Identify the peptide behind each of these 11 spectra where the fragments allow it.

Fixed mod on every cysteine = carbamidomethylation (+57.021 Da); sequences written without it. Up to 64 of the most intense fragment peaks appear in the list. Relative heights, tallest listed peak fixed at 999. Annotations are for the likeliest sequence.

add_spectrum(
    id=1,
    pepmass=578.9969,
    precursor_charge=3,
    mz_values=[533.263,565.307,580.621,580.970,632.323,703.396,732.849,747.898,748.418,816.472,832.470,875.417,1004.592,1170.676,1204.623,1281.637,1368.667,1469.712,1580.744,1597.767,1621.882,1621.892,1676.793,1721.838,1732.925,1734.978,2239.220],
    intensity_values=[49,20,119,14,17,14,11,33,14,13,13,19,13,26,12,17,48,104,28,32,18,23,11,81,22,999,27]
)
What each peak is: {"565.307": "b5", "703.396": "y6", "816.472": "y7", "832.470": "b8", "1170.676": "y11", "1204.623": "b12", "1621.892": "y15", "1734.978": "prec"}
Leading candidate: IKGEHPGLSIGDVAK[hydroxyisobutyryl]K
Estimated confidence: 35%
Alternatives: another sequence or form (65%)

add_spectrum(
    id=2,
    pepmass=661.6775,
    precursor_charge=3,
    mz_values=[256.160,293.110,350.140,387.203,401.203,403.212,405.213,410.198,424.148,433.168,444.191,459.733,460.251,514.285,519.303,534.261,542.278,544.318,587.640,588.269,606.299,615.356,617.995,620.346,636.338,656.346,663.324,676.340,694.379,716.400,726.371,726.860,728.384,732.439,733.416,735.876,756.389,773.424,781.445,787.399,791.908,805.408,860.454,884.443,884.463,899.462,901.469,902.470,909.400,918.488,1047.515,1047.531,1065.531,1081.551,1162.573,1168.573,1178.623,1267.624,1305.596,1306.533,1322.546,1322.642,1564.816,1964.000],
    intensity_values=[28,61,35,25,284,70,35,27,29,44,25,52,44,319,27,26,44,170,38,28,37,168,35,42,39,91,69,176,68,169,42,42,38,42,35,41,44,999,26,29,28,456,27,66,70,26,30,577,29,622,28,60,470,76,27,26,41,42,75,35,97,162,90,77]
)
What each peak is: {"293.110": "internal YE", "401.203": "b3", "403.212": "b6^2+", "405.213": "internal IYQ", "514.285": "b4", "544.318": "y4", "615.356": "y5", "716.400": "y6", "726.371": "y12-H2O^2+", "726.860": "y12-NH3^2+", "756.389": "y7-NH3", "773.424": "y7", "787.399": "b6-H2O", "791.908": "y13^2+", "805.408": "b6", "884.463": "y8-H2O", "901.469": "b7-NH3", "902.470": "y8", "918.488": "b7", "1047.515": "y9-H2O", "1065.531": "y9", "1081.551": "b8", "1178.623": "y10", "1267.624": "b10", "1564.816": "y13-H2O"}
Leading candidate: DAK[hydroxyisobutyryl]IYQIYEGTAQIQR
Estimated confidence: 75%
Alternatives: another sequence or form (25%)

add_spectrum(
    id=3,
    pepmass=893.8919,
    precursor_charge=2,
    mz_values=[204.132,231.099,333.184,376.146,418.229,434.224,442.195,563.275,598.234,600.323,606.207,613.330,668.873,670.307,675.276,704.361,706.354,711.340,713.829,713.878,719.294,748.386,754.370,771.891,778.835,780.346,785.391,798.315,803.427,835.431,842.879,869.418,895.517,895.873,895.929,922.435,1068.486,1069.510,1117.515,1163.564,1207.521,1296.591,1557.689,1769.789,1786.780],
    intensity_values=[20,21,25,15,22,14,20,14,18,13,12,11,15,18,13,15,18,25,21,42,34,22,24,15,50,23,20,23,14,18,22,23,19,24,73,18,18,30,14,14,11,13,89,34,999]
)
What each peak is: {"204.132": "y2", "231.099": "b2", "418.229": "y4", "606.207": "b5", "719.294": "b6", "778.835": "y13^2+", "1068.486": "y9", "1163.564": "y10-H2O", "1296.591": "y11", "1786.780": "prec"}
Leading candidate: TEMEDLM[Oxidation]SSK[hydroxyisobutyryl]DDVGK
Estimated confidence: 30%
Alternatives: another sequence or form (70%)

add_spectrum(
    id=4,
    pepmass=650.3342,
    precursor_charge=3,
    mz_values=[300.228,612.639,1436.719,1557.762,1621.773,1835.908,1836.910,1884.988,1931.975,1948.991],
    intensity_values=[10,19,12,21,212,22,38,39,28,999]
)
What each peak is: {"300.228": "a2", "612.639": "y15^3+", "1621.773": "y14", "1835.908": "y15", "1836.910": "y15 13C", "1948.991": "prec"}
Leading candidate: LK[hydroxyisobutyryl]GEMM[Oxidation]DLQHGSLFLK
Estimated confidence: 20%
Alternatives: LK[hydroxyisobutyryl]GEM[Oxidation]MDLQHGSLFLK (20%); another sequence or form (60%)

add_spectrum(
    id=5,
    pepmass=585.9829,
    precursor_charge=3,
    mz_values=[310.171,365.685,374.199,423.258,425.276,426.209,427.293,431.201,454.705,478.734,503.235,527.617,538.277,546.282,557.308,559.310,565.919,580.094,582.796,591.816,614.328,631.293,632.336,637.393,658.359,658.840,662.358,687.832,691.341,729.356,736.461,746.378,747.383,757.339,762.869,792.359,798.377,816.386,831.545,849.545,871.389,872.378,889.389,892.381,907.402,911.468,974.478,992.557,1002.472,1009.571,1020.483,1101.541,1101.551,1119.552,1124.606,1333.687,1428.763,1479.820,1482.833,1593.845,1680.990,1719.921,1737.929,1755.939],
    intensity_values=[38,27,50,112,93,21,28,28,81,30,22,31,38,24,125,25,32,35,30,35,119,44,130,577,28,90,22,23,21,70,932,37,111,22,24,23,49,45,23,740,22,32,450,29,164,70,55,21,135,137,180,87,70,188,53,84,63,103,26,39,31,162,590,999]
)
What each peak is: {"310.171": "y2", "423.258": "y3", "425.276": "y6^2+", "427.293": "internal LVK[hydroxyisobutyryl]", "557.308": "b5-H2O", "582.796": "y9-NH3^2+", "614.328": "b6-H2O", "632.336": "b6", "637.393": "y4", "658.840": "b11-NH3^2+", "729.356": "b7-H2O", "736.461": "y5", "849.545": "y6", "889.389": "b8-H2O", "907.402": "b8", "992.557": "y7-NH3", "1002.472": "b9-H2O", "1009.571": "y7", "1020.483": "b9", "1101.541": "b10-H2O", "1119.552": "b10", "1124.606": "y8", "1333.687": "b11", "1428.763": "b12-H2O", "1479.820": "y12", "1755.939": "prec"}
Leading candidate: EFKGLGDCLVK[hydroxyisobutyryl]IYK
Estimated confidence: 90%
Alternatives: -

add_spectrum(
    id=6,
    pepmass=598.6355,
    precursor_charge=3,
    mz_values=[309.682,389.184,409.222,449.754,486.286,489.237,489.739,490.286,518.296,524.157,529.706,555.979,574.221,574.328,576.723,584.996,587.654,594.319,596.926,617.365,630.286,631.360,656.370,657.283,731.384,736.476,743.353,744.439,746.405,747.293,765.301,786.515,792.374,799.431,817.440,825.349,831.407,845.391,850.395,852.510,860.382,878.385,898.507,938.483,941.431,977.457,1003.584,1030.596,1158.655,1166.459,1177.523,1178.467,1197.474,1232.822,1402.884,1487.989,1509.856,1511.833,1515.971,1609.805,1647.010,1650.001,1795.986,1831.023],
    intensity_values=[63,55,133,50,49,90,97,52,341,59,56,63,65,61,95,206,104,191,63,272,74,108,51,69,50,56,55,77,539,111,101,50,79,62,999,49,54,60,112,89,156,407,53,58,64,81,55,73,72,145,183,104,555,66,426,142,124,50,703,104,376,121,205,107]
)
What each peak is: {"409.222": "y6^2+", "449.754": "y7-H2O^2+", "518.296": "y3", "617.365": "y4", "731.384": "y12^2+", "746.405": "y5", "747.293": "b7-H2O", "765.301": "b7", "799.431": "y6-H2O", "817.440": "y6", "850.395": "a8", "860.382": "b8-H2O", "878.385": "b8", "898.507": "y7-H2O", "977.457": "b9", "1158.655": "y9", "1177.523": "b11"}
Leading candidate: GQFSTDELVAEVEK[hydroxyisobutyryl]R
Estimated confidence: 90%
Alternatives: -

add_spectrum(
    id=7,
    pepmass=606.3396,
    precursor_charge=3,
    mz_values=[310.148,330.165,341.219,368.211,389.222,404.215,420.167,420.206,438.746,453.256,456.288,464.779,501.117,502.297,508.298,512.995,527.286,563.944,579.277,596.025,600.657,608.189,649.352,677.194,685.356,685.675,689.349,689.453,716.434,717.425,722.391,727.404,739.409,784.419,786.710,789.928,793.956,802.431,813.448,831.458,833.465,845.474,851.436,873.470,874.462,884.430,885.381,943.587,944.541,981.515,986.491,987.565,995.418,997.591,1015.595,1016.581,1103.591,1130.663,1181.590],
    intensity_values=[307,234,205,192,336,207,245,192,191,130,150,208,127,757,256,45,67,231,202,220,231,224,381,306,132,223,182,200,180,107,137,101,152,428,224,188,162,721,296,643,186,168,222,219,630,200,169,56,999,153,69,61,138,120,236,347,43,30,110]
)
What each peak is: {"330.165": "internal IDT", "341.219": "internal IIN", "389.222": "y3", "502.297": "y4", "508.298": "y9^2+", "600.657": "prec-NH3^3+", "649.352": "b12-H2O^2+", "689.349": "b6", "716.434": "y6", "784.419": "b7-H2O", "802.431": "b7", "813.448": "y7-H2O", "831.458": "y7", "845.474": "a8", "873.470": "b8", "944.541": "y8", "1015.595": "y9"}
Leading candidate: QTGK[hydroxyisobutyryl]TSIAIDTIINQK
Estimated confidence: 35%
Alternatives: another sequence or form (65%)

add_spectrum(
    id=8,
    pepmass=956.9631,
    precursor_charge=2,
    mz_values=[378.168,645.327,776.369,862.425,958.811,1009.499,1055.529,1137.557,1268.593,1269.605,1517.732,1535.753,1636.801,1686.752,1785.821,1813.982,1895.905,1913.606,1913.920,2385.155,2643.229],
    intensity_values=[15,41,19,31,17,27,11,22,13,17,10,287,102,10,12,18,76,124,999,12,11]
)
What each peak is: {"378.168": "b3", "645.327": "b6", "776.369": "b7", "862.425": "y6", "1009.499": "y7", "1137.557": "y8", "1268.593": "y9", "1269.605": "y9 13C", "1517.732": "y12-H2O", "1535.753": "y12", "1636.801": "y13"}
Leading candidate: FETPGIMQFTNEEK[hydroxyisobutyryl]R
Estimated confidence: 40%
Alternatives: another sequence or form (60%)

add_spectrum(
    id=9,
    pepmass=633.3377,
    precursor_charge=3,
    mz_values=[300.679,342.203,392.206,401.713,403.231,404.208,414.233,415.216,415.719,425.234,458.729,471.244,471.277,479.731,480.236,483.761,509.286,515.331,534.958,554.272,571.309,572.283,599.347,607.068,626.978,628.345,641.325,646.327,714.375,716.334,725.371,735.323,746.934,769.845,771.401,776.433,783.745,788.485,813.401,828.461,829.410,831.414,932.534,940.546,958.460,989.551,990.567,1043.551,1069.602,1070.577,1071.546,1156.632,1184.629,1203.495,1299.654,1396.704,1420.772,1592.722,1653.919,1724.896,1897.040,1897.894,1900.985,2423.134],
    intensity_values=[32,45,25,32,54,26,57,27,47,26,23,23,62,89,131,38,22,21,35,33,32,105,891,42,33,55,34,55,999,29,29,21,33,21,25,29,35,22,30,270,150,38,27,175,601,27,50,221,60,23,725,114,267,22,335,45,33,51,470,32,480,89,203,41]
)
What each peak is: {"342.203": "internal IID", "403.231": "y3", "414.233": "y7^2+", "415.216": "b7^2+", "471.244": "internal EIID", "479.731": "b8^2+", "554.272": "b5-H2O", "572.283": "b5", "599.347": "y5", "641.325": "b11-H2O^2+", "714.375": "y6", "829.410": "b7", "940.546": "y8", "958.460": "b8", "1043.551": "a9", "1069.602": "y9", "1071.546": "b9", "1156.632": "a10", "1184.629": "b10", "1299.654": "b11", "1396.704": "b12"}
Leading candidate: GHYTIGK[Lactyl]EIIDPVLDR
Estimated confidence: 90%
Alternatives: -

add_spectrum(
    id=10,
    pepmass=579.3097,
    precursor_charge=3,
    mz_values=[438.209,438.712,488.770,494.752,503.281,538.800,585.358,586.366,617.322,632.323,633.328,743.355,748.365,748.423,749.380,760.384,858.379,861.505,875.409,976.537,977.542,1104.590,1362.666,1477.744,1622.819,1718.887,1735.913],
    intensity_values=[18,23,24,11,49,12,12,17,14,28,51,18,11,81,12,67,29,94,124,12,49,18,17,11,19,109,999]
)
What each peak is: {"438.209": "y7^2+", "488.770": "b7^2+", "494.752": "y8^2+", "503.281": "y4", "585.358": "b4", "617.322": "b9^2+", "632.323": "y5", "743.355": "y6-NH3", "748.423": "b5", "760.384": "y6", "858.379": "y7-NH3", "861.505": "b6", "875.409": "y7", "976.537": "b7", "1104.590": "b8", "1362.666": "b10", "1622.819": "y12", "1735.913": "prec"}
Leading candidate: IKEK[hydroxyisobutyryl]YIDQEELNK
Estimated confidence: 55%
Alternatives: IK[hydroxyisobutyryl]EKYIDQEELNK (35%)

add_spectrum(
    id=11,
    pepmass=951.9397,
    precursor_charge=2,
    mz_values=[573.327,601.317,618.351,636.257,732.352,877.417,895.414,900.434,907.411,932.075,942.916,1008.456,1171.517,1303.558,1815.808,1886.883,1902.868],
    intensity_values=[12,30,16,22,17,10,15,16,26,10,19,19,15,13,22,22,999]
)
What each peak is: {"573.327": "a5", "601.317": "b5", "636.257": "y4", "732.352": "b6", "877.417": "b7-H2O", "895.414": "b7", "907.411": "y7", "942.916": "prec-H2O^2+", "1008.456": "y8", "1171.517": "y9", "1902.868": "prec"}
Leading candidate: K[hydroxyisobutyryl]GTDIMYTGTLDCWR
Estimated confidence: 40%
Alternatives: another sequence or form (60%)

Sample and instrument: The sample under study is from Mus musculus. Enzyme: trypsin. Mass spectrometer used: timsTOF Pro. Fragments with a clear isotope pattern were recalculated as singly charged ions.